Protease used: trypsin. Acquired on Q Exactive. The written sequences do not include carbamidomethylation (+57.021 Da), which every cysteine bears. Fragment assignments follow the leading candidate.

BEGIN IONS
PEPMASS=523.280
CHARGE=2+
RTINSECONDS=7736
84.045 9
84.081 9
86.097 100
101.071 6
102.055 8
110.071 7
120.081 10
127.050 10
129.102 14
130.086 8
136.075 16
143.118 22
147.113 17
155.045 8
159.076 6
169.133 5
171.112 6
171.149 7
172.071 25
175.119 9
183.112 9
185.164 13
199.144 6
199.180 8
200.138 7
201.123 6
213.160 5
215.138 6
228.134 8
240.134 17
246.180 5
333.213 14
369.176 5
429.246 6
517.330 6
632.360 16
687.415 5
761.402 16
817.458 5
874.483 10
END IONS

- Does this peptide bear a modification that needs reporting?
  None.

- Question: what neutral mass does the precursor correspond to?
  Take the m/z, subtract 1.00728, multiply what remains by 2, and you get 1044.545 Da.

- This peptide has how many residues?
  10 residues.

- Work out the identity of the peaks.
  84.045 → E-H2O immonium
84.081 → K-NH3 immonium
86.097 → L/I immonium
102.055 → E immonium
129.102 → y1-H2O
130.086 → y1-NH3
147.113 → y1
155.045 → b2-NH3
172.071 → b2
183.112 → internal IS-H2O
200.138 → internal NI-CO
201.123 → internal IS
228.134 → internal NI
246.180 → y2
333.213 → y3
517.330 → y5
632.360 → y6
761.402 → y7
874.483 → y8

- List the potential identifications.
  GNIEDAISVK 0.99

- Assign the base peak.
  The ion observed at m/z 86.097 is L/I immonium. It represents the immonium ion of leucine or isoleucine.

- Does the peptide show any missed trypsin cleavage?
  Zero missed sites.